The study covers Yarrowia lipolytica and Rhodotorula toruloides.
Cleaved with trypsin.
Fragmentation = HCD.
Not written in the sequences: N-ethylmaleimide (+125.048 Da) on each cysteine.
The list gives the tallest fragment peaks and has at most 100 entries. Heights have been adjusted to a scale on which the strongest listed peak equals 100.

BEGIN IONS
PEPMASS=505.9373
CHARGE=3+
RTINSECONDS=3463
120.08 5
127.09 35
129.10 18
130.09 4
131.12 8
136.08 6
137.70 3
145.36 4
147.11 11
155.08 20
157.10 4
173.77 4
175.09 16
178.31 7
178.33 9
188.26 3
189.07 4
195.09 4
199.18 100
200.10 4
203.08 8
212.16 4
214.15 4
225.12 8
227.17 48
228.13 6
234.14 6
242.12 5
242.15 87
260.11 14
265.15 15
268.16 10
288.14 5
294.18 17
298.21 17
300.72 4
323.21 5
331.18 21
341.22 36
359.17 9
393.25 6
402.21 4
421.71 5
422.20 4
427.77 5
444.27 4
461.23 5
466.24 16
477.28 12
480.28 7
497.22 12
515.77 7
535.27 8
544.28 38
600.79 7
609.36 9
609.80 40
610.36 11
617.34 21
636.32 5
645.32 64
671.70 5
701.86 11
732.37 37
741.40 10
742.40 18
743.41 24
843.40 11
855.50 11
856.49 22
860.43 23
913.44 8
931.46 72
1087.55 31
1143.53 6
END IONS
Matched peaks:
y1 +K: 147.11
y2 +F: 294.18
y4 +SV: 480.28
y5 +H: 617.34
y6 +D: 732.37
y7 +Q: 860.43
y8 +A: 931.46
y8++: 466.24
y9++ +V: 515.77
y10 +G: 1087.55
y10++: 544.28
y11++ +M: 609.80
y12++ +A: 645.32
y13++ +L: 701.86
b2 +LL: 227.17
b3 +A: 298.21
y1-H2O: 129.10
y1-NH3: 130.09
y7-NH3: 843.40
y7-H2O++: 421.71
y7-NH3++: 422.20
y10-H2O++: 535.27
y11-H2O++: 600.79
y12-H2O++: 636.32
a2: 199.18
int. GV: 157.10
int. AM-CO: 175.09
int. MG: 189.07
int. AQ: 200.10
int. AM: 203.08
int. GVA: 228.13
int. AMG: 260.11
int. MGV: 288.14
int. AMGV: 359.17
immonium F: 120.08
Interpretation: LLAMGVAQDHSVFK - near certain, 99%
Modifications: none; Calculated mass: 1514.7915 Da; Mass error: -1.0 ppm; Bonds covered: 12 of 13; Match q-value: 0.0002; Precursor neutral mass: 1514.790 Da; Order not shown by the fragments: S11-V12